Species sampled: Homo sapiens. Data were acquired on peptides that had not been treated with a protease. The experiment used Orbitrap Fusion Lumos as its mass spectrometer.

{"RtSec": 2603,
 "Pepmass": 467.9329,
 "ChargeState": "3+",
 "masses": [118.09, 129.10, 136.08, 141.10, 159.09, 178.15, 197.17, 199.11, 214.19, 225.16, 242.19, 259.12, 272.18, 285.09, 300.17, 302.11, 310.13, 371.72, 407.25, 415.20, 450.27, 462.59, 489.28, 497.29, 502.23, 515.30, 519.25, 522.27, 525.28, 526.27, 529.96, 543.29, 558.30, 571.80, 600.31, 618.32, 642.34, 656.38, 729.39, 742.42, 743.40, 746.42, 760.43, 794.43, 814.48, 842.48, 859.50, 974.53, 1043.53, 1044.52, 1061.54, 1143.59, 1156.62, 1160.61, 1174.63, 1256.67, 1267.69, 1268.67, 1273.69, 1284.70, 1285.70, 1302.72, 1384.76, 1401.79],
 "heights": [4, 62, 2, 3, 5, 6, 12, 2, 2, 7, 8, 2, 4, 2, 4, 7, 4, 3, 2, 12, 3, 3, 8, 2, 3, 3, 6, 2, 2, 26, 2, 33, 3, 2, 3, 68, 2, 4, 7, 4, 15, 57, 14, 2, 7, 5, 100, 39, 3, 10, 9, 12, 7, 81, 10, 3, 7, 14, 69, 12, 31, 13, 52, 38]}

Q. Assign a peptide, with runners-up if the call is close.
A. KIWDLKERTNV
ID confidence: 0.99

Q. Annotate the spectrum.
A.
859.50,y7
1160.61,y9
1273.69,y10
618.32,y5
746.42,y6
974.53,y8
1401.79,parent
543.29,b4
526.27,b4-NH3
415.20,int. IWD
1143.59,y9-NH3
489.28,y4
242.19,b2
1267.69,b10-NH3
729.39,y6-NH3
302.11,int. WD
225.16,b2-NH3
842.48,y7-NH3
159.09,imm(W)
656.38,b5
272.18,int. IW-CO
300.17,int. IW
118.09,y1
515.30,a4
600.31,y5-H2O
1256.67,y10-NH3
525.28,b4-H2O
214.19,a2
571.80,y9-H2O 2+

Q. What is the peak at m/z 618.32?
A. m/z 618.32 is labelled y5, which refers to the last 5 residues (ERTNV), charge 1+.

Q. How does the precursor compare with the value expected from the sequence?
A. theoretical_mz=467.9331; error=-0.5 ppm.

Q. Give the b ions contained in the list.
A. b2, b4 and b5.

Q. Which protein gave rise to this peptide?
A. Pre-mRNA-processing factor 19 (PRPF19, Q9UMS4), residues 375 to 385.